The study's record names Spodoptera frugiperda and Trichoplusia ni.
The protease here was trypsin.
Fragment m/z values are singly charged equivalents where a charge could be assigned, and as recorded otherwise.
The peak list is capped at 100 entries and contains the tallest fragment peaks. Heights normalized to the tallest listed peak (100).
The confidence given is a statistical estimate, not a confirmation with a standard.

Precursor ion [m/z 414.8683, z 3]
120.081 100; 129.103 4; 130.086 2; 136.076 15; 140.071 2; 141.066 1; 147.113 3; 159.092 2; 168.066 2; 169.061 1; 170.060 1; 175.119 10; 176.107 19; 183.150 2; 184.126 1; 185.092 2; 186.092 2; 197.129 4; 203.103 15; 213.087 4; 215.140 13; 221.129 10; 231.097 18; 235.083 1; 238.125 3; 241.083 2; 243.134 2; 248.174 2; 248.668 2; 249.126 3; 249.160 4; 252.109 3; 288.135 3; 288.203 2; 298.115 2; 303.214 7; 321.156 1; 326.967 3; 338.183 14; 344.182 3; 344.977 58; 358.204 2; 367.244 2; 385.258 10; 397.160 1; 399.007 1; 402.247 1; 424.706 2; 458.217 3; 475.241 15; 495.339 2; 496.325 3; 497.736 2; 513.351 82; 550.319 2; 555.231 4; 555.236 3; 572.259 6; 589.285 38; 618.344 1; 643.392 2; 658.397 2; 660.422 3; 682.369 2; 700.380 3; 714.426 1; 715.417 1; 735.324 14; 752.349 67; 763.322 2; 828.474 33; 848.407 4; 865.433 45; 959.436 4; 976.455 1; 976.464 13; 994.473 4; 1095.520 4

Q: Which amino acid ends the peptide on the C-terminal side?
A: R = arginine.

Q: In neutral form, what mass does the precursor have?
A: The value is 1241.583 Da, the product of (m/z − 1.00728) and 3.

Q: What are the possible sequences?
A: FTELYNHYR (confidence 99%)

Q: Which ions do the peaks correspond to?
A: immonium F at 120.081, immonium Y at 136.076, y(1) at 175.119, int TE-CO at 203.103, int TE-H2O at 213.087, int EL-CO at 215.140, a(2) at 221.129, int TE at 231.097, y(3) 2+ at 238.125, int EL at 243.134, b(2) at 249.126, int NH at 252.109, y(2)-NH3 at 321.156, y(2) at 338.183, int TEL at 344.182, y(6)-NH3 2+ at 424.706, y(3)-NH3 at 458.217, y(3) at 475.241, y(7) 2+ at 497.736, y(4)-NH3 at 572.259, y(4) at 589.285, y(5)-NH3 at 735.324, y(5) at 752.349, y(6)-NH3 at 848.407, y(6) at 865.433, y(7)-H2O at 976.464, y(7) at 994.473, y(8) at 1095.520

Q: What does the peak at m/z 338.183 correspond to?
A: That's y(2) at m/z 338.183, in other words the last 2 residues (YR), charge 1+.

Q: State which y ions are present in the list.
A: y1, y2, y3, y4, y5, y6, y7 and y8.

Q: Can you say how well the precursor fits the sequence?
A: Error in ppm: +0.1 (calculated m/z 414.8683).

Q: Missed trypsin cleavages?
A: It has none.